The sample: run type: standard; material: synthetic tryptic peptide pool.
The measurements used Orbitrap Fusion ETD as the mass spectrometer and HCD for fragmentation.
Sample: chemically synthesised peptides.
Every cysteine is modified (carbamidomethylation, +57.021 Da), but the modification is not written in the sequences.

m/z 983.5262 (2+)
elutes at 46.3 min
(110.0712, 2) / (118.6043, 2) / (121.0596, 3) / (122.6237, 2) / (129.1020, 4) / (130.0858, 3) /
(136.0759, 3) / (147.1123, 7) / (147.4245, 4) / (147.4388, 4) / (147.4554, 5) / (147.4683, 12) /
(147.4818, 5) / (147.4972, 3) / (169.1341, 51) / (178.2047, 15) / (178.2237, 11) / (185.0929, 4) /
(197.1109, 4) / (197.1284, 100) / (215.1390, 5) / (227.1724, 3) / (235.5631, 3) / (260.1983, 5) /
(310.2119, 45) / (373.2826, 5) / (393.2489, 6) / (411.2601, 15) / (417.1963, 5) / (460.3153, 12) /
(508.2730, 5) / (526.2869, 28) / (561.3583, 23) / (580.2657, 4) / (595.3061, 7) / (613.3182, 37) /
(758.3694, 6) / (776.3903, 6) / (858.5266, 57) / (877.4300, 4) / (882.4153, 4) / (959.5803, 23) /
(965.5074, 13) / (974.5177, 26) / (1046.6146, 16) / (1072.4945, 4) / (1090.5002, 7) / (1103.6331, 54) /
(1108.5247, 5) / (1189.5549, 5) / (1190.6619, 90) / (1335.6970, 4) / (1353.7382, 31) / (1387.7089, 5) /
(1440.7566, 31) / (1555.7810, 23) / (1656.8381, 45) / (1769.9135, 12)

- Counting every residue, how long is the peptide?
  Number of residues: 19.

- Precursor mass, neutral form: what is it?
  First m/z − 1.00728, then × 2: 1965.038 Da.

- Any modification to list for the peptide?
  No.

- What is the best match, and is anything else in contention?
  PVITDSYSGSTPSITSLIK
Probability: 99%

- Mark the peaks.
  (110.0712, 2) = unassigned / (118.6043, 2) = unassigned / (121.0596, 3) = unassigned / (122.6237, 2) = unassigned / (129.1020, 4) = y(1)-H2O / (130.0858, 3) = y(1)-NH3 /
(136.0759, 3) = immonium Y / (147.1123, 7) = y(1) / (147.4245, 4) = unassigned / (147.4388, 4) = unassigned / (147.4554, 5) = unassigned / (147.4683, 12) = unassigned /
(147.4818, 5) = unassigned / (147.4972, 3) = unassigned / (169.1341, 51) = a(2) / (178.2047, 15) = unassigned / (178.2237, 11) = unassigned / (185.0929, 4) = int PS /
(197.1109, 4) = unassigned / (197.1284, 100) = b(2) / (215.1390, 5) = int IT / (227.1724, 3) = int LI / (235.5631, 3) = unassigned / (260.1983, 5) = y(2) /
(310.2119, 45) = b(3) / (373.2826, 5) = y(3) / (393.2489, 6) = b(4)-H2O / (411.2601, 15) = b(4) / (417.1963, 5) = int ITDS / (460.3153, 12) = y(4) /
(508.2730, 5) = b(5)-H2O / (526.2869, 28) = b(5) / (561.3583, 23) = y(5) / (580.2657, 4) = unassigned / (595.3061, 7) = b(6)-H2O / (613.3182, 37) = b(6) /
(758.3694, 6) = b(7)-H2O / (776.3903, 6) = b(7) / (858.5266, 57) = y(8) / (877.4300, 4) = unassigned / (882.4153, 4) = unassigned / (959.5803, 23) = y(9) /
(965.5074, 13) = unassigned / (974.5177, 26) = prec-H2O 2+ / (1046.6146, 16) = y(10) / (1072.4945, 4) = unassigned / (1090.5002, 7) = b(11)-H2O / (1103.6331, 54) = y(11) /
(1108.5247, 5) = b(11) / (1189.5549, 5) = unassigned / (1190.6619, 90) = y(12) / (1335.6970, 4) = y(13)-H2O / (1353.7382, 31) = y(13) / (1387.7089, 5) = unassigned /
(1440.7566, 31) = y(14) / (1555.7810, 23) = y(15) / (1656.8381, 45) = y(16) / (1769.9135, 12) = y(17)

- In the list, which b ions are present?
  b2, b3, b4, b5, b6, b7 and b11.

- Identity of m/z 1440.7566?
  m/z 1440.7566 represents y(14), namely the last 14 residues (SYSGSTPSITSLIK), charge 1+.

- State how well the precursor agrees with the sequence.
  The computed m/z is 983.5226; the error is therefore +3.7 ppm.